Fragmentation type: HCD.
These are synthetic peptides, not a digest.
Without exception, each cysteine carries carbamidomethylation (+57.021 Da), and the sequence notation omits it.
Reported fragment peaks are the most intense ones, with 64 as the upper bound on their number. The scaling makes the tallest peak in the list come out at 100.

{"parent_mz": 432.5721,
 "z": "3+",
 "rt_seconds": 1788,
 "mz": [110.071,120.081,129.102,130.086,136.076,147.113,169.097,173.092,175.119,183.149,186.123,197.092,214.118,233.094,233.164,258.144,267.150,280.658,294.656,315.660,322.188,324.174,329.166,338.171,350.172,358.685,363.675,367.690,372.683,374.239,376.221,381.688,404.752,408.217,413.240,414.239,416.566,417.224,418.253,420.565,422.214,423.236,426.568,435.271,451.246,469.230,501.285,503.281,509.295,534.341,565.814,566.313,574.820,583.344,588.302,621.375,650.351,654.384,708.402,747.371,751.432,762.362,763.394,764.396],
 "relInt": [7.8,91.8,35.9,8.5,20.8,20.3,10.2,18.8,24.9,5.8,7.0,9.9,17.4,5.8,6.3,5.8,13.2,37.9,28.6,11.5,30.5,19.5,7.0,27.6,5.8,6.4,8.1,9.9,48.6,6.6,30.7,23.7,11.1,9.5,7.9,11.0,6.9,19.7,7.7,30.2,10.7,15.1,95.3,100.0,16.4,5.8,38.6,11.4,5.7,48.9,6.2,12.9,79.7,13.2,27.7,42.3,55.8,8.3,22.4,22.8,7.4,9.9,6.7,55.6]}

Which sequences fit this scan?
1. FFRHSSVLFR	99%

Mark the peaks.
175.119	y1
322.188	y2
435.271	y3
534.341	y4
621.375	y5
708.402	y6
423.236	y7++
501.285	y8++
574.820	y9++
451.246	b3
588.302	b4
294.656	b4++
338.171	b5++
762.362	b6
381.688	b6++
565.814	y9-H2O++
329.166	b5-H2O++
372.683	b6-H2O++
422.214	b7-H2O++
267.150	a2
426.568	parent-H2O+++
110.071	imm H
120.081	imm F